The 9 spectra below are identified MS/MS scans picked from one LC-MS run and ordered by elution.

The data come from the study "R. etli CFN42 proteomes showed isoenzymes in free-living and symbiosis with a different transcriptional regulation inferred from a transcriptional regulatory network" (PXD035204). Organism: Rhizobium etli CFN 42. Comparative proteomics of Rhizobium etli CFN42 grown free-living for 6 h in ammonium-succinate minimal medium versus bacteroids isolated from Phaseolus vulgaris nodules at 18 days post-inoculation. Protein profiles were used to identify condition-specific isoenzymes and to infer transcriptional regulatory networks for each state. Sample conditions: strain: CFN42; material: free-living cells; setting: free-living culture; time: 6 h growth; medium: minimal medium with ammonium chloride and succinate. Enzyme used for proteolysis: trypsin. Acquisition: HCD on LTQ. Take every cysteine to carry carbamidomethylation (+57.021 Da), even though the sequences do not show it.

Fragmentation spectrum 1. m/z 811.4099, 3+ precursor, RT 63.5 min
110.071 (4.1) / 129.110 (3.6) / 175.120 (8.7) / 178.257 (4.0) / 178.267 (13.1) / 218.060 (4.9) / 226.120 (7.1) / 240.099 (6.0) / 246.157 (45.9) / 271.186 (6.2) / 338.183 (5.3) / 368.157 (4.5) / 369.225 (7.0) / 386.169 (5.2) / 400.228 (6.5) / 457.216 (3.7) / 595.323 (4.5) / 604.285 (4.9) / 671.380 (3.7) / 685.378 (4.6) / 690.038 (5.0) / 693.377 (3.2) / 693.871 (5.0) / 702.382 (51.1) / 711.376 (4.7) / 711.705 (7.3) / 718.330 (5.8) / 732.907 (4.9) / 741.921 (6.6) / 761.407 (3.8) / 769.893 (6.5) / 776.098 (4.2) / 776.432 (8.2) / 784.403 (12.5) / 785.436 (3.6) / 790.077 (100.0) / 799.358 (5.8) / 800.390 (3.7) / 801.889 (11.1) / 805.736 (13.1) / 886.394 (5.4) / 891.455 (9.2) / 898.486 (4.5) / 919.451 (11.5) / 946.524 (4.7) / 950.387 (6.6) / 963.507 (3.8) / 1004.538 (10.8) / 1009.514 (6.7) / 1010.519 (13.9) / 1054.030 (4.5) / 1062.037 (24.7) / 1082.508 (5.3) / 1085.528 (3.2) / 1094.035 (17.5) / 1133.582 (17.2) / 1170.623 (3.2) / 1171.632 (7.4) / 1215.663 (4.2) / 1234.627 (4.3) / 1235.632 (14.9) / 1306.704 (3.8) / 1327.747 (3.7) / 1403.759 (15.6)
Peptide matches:
1. ANDRPRPVVLNHLSPEEM(ox)DAR (90%)
Monoisotopic mass: 2431.2026 Da; Explained intensity: 42%; Backbone bonds with an ion: 8 of 20; Protein: Translation initiation factor IF-2 (infB, Q2KDZ5)
Peak annotations:
* 110.071 = H immonium
* 175.120 = y1
* 246.157 = y2
* 338.183 = int(HLS)
* 457.216 = b4
* 685.378 = b12^2
* 711.376 = y18^3
* 711.705 = y18^3 isotope
* 741.921 = b13^2
* 776.432 = b14-H2O^2
* 785.436 = b14^2
* 790.077 = parent-CH4SO^3
* 799.358 = y7-CH4SO
* 805.736 = parent-NH3^3
* 886.394 = y8-CH4SO
* 898.486 = b16^2
* 950.387 = y8
* 1085.528 = b19-NH3^2
* 1094.035 = b19^2
* 1215.663 = b11-NH3

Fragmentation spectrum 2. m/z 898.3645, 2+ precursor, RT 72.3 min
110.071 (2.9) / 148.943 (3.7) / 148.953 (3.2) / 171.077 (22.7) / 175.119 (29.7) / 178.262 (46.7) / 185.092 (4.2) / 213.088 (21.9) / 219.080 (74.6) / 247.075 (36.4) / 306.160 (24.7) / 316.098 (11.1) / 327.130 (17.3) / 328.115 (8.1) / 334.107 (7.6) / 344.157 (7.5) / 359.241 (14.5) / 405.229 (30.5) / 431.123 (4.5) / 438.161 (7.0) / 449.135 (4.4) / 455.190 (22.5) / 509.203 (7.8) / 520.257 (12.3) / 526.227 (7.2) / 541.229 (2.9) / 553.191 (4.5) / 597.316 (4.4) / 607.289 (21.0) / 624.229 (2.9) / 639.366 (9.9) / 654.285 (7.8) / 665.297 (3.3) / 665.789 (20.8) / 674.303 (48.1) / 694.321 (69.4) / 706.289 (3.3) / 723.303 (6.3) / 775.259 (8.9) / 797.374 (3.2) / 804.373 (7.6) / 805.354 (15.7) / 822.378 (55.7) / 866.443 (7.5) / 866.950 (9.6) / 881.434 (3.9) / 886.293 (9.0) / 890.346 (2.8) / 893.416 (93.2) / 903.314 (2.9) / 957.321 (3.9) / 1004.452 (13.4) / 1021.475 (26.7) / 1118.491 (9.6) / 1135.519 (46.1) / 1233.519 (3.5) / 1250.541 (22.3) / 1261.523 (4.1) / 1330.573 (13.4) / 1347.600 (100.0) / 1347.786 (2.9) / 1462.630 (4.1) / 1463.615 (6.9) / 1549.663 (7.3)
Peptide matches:
1. DMSDPDNQAQSSDVMR (99%)
Monoisotopic mass: 1794.7149 Da; Explained intensity: 84%; Backbone bonds with an ion: 14 of 15; Protein: GTPase HflX (hflX, Q2K8U5)
Peak annotations:
* 175.119 = y1
* 185.092 = int(DP-CO)
* 213.088 = int(DP)
* 219.080 = a2
* 247.075 = b2
* 306.160 = y2
* 316.098 = b3-H2O
* 327.130 = int(PDN)
* 328.115 = int(DPD)
* 334.107 = b3
* 405.229 = y3
* 431.123 = b4-H2O
* 449.135 = b4
* 455.190 = int(PDNQ)
* 520.257 = y4
* 526.227 = int(PDNQA)
* 607.289 = y5
* 654.285 = int(PDNQAQ)
* 665.297 = y12-H2O^2
* 665.789 = y12-NH3^2
* 674.303 = y12^2
* 694.321 = y6
* 723.303 = y13-NH3^2
* 775.259 = b7
* 804.373 = y7-H2O
* 805.354 = y7-NH3
* 822.378 = y7
* 886.293 = b8-NH3
* 893.416 = y8
* 903.314 = b8
* 957.321 = b9-NH3
* 1004.452 = y9-NH3
* 1021.475 = y9
* 1118.491 = y10-NH3
* 1135.519 = y10
* 1233.519 = y11-NH3
* 1250.541 = y11
* 1330.573 = y12-NH3
* 1347.600 = y12
* 1462.630 = y13
* 1549.663 = y14

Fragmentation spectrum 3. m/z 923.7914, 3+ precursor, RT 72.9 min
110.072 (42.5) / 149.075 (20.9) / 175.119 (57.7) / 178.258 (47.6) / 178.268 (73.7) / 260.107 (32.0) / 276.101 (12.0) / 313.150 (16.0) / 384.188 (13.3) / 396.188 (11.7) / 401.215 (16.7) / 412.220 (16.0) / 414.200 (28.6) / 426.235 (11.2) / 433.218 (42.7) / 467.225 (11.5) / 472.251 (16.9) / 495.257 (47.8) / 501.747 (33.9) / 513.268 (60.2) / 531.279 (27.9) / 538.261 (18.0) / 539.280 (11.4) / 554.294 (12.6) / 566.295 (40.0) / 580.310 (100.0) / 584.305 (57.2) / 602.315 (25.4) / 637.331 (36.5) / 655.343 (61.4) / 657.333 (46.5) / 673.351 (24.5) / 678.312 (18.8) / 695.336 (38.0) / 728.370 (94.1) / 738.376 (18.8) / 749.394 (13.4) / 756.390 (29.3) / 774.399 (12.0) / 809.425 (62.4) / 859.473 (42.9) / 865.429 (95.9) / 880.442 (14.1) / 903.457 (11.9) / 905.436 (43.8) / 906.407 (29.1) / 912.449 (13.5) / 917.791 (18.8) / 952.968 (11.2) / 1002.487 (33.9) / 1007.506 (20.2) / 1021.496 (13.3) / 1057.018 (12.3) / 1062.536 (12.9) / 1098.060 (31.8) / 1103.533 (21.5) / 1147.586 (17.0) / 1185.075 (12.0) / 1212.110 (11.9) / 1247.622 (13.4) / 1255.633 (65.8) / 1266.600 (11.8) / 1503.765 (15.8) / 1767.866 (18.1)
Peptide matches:
1. MQSEVAYRPVLGTAYTHHAGQAPER (99%)
Monoisotopic mass: 2768.3453 Da; Explained intensity: 41%; Backbone bonds with an ion: 14 of 24; Protein: Virulence VirF1 protein (virF1, Q2K2D3)
Peak annotations:
* 110.072 = H immonium
* 175.119 = y1
* 260.107 = b2
* 384.188 = y3-NH3
* 401.215 = y3
* 433.218 = y8^2
* 472.251 = y4
* 501.747 = y9^2
* 657.333 = y6
* 728.370 = y7
* 865.429 = y8
* 917.791 = parent-H2O^3
* 952.968 = b17^2
* 1002.487 = y9
* 1021.496 = b18^2
* 1057.018 = b19^2
* 1062.536 = y19^2
* 1098.060 = y20^2
* 1103.533 = y10
* 1147.586 = y21^2
* 1185.075 = b22^2
* 1212.110 = y22^2
* 1255.633 = y23^2
* 1266.600 = y11
* 1503.765 = b14
* 1767.866 = b16

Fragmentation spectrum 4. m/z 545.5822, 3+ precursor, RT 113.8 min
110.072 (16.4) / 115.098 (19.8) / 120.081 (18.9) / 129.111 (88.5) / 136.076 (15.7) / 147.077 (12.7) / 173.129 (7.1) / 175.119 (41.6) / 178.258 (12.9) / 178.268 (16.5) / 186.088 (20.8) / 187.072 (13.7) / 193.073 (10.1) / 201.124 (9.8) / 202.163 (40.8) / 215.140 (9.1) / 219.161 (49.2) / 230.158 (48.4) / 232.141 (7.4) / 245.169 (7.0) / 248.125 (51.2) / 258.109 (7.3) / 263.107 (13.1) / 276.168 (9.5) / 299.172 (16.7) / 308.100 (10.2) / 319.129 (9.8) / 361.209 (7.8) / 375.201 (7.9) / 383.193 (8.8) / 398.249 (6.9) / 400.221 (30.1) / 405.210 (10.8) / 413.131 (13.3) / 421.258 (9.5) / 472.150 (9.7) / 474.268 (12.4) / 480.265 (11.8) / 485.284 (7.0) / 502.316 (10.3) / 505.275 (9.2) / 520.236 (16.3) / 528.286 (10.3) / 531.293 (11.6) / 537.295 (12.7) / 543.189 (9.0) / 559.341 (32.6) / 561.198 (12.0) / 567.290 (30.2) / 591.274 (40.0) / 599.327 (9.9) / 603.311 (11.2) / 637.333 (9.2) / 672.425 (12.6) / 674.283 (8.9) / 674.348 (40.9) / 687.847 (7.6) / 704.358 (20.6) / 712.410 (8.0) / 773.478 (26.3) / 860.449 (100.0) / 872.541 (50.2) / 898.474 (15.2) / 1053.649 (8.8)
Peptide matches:
1. ECEAALEQLADETR (90%)
Monoisotopic mass: 1633.7254 Da; Explained intensity: 14%; Backbone bonds with an ion: 8 of 13; Protein: Probable transcriptional regulator protein, IclR family (RHE_PC00170, Q2K1L6)
Peak annotations:
* 175.119 = y1
* 276.168 = y2
* 405.210 = y3
* 472.150 = b4-H2O
* 520.236 = y4
* 543.189 = b5-H2O
* 561.198 = b5
* 591.274 = y5
* 674.283 = b6
* 704.358 = y6

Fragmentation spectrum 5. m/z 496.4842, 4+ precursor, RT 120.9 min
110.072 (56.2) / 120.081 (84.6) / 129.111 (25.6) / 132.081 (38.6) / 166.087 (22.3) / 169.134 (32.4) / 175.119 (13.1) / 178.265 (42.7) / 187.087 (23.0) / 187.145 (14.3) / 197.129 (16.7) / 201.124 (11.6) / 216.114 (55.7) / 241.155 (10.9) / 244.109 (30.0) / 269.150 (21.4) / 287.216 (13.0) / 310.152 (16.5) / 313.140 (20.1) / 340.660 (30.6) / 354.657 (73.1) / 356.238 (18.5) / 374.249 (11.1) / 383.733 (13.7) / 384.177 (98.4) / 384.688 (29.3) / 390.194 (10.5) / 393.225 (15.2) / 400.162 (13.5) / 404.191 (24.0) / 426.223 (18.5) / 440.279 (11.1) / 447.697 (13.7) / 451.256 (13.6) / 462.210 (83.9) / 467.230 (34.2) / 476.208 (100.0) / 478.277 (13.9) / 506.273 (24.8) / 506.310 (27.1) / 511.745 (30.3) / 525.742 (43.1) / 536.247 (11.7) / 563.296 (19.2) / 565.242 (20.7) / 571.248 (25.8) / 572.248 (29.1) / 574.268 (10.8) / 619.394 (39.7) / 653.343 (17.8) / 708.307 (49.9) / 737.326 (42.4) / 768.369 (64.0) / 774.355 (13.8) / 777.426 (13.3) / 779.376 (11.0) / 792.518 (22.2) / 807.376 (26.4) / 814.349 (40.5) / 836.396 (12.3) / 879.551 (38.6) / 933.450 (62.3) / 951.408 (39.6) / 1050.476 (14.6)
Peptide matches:
1. GWDRPSDHVPVTAHFDF (99%)
Monoisotopic mass: 1981.9071 Da; Explained intensity: 39%; Backbone bonds with an ion: 8 of 16; Protein: Exodeoxyribonuclease III protein (xthA3, Q2K371)
Peak annotations:
* 110.072 = H immonium
* 120.081 = F immonium
* 166.087 = y1
* 216.114 = a2
* 244.109 = b2
* 310.152 = int(TAH)
* 400.162 = int(HFD)
* 467.230 = y8^2
* 476.208 = b8^2
* 506.273 = int(PVTAH)
* 525.742 = b9^2
* 536.247 = int(PSDHV)
* 565.242 = y4
* 574.268 = b10^2
* 653.343 = int(PVTAHF)
* 737.326 = y6
* 814.349 = b7
* 836.396 = y7
* 933.450 = y8
* 951.408 = b8
* 1050.476 = b9

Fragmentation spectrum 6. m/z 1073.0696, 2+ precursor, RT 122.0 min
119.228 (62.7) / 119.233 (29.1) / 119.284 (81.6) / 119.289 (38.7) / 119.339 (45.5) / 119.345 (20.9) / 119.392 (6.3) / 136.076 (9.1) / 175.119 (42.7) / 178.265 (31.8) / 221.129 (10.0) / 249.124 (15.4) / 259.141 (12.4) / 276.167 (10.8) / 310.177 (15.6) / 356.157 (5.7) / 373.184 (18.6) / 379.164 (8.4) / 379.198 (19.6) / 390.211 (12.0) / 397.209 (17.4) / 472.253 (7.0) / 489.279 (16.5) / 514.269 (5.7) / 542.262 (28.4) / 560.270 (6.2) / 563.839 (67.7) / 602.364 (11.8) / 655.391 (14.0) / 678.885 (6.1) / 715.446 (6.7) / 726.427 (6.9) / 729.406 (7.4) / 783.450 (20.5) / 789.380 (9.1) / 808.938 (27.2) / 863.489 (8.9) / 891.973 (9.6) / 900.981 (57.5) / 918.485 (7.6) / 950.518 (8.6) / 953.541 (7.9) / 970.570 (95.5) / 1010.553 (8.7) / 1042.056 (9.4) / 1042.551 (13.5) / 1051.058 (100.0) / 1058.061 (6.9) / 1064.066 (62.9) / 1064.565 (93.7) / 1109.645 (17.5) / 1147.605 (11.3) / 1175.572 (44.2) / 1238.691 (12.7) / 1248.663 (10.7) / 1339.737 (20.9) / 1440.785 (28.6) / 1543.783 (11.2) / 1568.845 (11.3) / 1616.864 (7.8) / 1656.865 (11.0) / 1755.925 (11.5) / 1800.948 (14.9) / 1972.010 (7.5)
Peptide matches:
1. (pyro)-QVVSYQTTERPGTIIVNTR (99%)
Monoisotopic mass: 2144.1226 Da; Explained intensity: 52%; Backbone bonds with an ion: 13 of 18; Protein: Hypothetical conserved protein (RHE_CH00053, Q2KE50)
Peak annotations:
* 136.076 = Y immonium
* 175.119 = y1
* 259.141 = y2-NH3
* 276.167 = y2
* 310.177 = b3
* 373.184 = y3-NH3
* 379.164 = int(SYQ)
* 379.198 = b4-H2O
* 390.211 = y3
* 397.209 = b4
* 472.253 = y4-NH3
* 489.279 = y4
* 542.262 = b5-H2O
* 560.270 = b5
* 563.839 = y10^2
* 602.364 = y5
* 678.885 = y12^2
* 715.446 = y6
* 729.406 = y13^2
* 789.380 = b7
* 918.485 = y16^2
* 953.541 = y9-NH3
* 970.570 = y9
* 1064.066 = parent-H2O^2
* 1064.565 = parent-NH3^2
* 1109.645 = y10-NH3
* 1175.572 = b10
* 1238.691 = y11-NH3
* 1339.737 = y12-NH3
* 1440.785 = y13-NH3
* 1543.783 = b14
* 1568.845 = y14-NH3
* 1656.865 = b15
* 1755.925 = b16

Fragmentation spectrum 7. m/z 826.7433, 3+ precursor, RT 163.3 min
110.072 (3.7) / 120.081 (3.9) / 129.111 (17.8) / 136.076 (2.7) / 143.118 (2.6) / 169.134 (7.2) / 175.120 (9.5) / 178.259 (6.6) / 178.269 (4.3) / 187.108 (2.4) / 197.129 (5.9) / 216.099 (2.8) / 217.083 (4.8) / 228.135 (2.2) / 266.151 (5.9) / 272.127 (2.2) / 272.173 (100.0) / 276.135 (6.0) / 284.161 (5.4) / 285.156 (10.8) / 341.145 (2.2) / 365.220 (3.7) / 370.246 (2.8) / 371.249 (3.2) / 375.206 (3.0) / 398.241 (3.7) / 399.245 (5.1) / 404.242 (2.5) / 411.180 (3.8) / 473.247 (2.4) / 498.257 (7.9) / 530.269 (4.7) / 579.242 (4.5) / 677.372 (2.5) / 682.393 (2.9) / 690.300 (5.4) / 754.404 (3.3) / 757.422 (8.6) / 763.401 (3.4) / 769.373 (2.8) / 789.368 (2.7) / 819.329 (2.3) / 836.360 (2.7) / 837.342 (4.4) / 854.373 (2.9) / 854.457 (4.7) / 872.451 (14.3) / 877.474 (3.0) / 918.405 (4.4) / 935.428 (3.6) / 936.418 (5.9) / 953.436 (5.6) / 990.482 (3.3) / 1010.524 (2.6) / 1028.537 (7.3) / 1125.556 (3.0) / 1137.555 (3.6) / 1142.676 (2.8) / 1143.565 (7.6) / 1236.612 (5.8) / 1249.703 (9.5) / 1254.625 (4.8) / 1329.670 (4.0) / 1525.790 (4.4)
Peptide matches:
1. TDTNFGFAVPVSVDGVDGSILDPR (99%)
Monoisotopic mass: 2477.2074 Da; Explained intensity: 64%; Backbone bonds with an ion: 11 of 23; Protein: Phosphoenolpyruvate carboxykinase (ATP) (pckA, Q2KE66)
Peak annotations:
* 120.081 = F immonium
* 169.134 = int(VP-CO)
* 175.120 = y1
* 187.108 = int(VS)
* 197.129 = int(VP)
* 216.099 = int(TN)
* 217.083 = b2
* 266.151 = int(PVS-H2O)
* 272.127 = int(VDG)
* 272.173 = y2
* 276.135 = int(GFA)
* 284.161 = int(PVS)
* 375.206 = int(GFAV)
* 498.257 = int(PVSVD)
* 579.242 = b5
* 682.393 = y6-H2O
* 757.422 = y7
* 763.401 = y15^2
* 836.360 = b8-H2O
* 837.342 = b8-NH3
* 854.373 = b8
* 872.451 = y8
* 935.428 = b9-H2O
* 936.418 = b9-NH3
* 953.436 = b9
* 1010.524 = y10-H2O
* 1028.537 = y10
* 1125.556 = y11-H2O
* 1143.565 = y11
* 1329.670 = y13
* 1525.790 = y15

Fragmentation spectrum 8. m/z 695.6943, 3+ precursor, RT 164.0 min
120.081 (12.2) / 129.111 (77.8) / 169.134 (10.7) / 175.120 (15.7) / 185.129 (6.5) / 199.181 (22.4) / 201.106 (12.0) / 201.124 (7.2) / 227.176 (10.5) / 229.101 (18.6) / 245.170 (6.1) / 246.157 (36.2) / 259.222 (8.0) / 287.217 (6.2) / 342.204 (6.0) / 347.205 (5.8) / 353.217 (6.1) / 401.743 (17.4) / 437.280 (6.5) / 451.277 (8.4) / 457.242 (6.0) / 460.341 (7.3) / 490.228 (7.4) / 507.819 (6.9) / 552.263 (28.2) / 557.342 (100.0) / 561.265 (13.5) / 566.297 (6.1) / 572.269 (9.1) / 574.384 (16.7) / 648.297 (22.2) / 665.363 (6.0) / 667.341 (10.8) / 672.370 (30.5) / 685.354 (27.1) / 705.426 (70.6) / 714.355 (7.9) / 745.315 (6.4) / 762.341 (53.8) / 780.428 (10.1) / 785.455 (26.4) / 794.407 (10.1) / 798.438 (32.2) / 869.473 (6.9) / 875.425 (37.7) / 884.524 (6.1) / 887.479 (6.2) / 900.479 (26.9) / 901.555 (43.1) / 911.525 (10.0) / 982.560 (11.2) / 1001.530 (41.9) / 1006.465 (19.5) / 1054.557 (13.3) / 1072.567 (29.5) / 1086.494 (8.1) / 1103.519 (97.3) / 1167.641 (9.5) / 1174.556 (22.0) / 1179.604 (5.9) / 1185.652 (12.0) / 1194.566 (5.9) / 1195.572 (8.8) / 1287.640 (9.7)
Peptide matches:
1. LLDAGASGIIAPMINSAEDAR (99%)
Monoisotopic mass: 2084.0572 Da; Explained intensity: 45%; Backbone bonds with an ion: 14 of 20; Protein: Probable hydroxyacid aldolase protein (RHE_PE00326, Q2K0W7)
Peak annotations:
* 175.120 = y1
* 185.129 = int(IA)
* 199.181 = a2
* 201.106 = int(PM-CO)
* 227.176 = b2
* 229.101 = int(PM)
* 246.157 = y2
* 342.204 = b3
* 490.228 = y4
* 552.263 = y10^2
* 561.265 = y5
* 648.297 = y6
* 667.341 = b8-H2O
* 685.354 = b8
* 745.315 = y7-NH3
* 762.341 = y7
* 780.428 = b9-H2O
* 798.438 = b9
* 875.425 = y8
* 911.525 = b10
* 982.560 = b11
* 1006.465 = y9
* 1086.494 = y10-NH3
* 1103.519 = y10
* 1174.556 = y11
* 1287.640 = y12

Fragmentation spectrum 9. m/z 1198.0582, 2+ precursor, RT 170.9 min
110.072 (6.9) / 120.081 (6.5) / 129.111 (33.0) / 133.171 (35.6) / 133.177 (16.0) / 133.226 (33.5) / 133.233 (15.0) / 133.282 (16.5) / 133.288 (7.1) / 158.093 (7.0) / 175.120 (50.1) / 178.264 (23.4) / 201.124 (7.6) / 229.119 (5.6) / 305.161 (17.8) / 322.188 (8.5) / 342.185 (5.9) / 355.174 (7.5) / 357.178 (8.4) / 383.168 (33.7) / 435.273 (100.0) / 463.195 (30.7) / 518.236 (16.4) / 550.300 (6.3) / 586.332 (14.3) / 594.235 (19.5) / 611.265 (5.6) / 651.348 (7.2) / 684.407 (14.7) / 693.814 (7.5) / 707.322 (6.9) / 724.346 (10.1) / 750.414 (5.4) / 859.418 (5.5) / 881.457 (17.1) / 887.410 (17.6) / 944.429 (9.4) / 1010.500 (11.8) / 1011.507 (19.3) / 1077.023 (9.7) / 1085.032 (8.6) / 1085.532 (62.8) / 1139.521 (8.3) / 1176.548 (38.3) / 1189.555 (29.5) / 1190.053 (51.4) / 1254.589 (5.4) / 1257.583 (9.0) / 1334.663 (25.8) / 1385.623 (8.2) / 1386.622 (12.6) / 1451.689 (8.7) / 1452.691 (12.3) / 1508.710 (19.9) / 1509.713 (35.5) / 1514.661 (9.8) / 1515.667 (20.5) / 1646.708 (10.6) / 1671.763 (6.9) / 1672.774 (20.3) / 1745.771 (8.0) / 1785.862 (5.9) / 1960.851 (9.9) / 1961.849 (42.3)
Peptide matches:
1. (pyro)-QDRPMLYGPTNEEMVTDIFR (99%)
Monoisotopic mass: 2394.0984 Da; Explained intensity: 54%; Backbone bonds with an ion: 14 of 19; Protein: Proline--tRNA ligase (proS, Q2K9R4)
Peak annotations:
* 120.081 = F immonium
* 158.093 = y1-NH3
* 175.120 = y1
* 201.124 = int(VT)
* 229.119 = int(DI)
* 305.161 = y2-NH3
* 322.188 = y2
* 342.185 = int(PML)
* 355.174 = a3
* 383.168 = b3
* 435.273 = y3
* 463.195 = b4-NH3
* 550.300 = y4
* 594.235 = b5-NH3
* 611.265 = b5
* 651.348 = y5
* 707.322 = b6-NH3
* 724.346 = b6
* 750.414 = y6
* 859.418 = a7
* 881.457 = y7
* 887.410 = b7
* 944.429 = b8
* 1010.500 = y8
* 1085.032 = y18^2
* 1189.555 = parent-NH3^2
* 1190.053 = parent-NH3^2 isotope
* 1385.623 = b12
* 1386.622 = b12 isotope
* 1451.689 = y12
* 1452.691 = y12 isotope
* 1508.710 = y13
* 1509.713 = y13 isotope
* 1514.661 = b13
* 1671.763 = y14
* 1960.851 = b17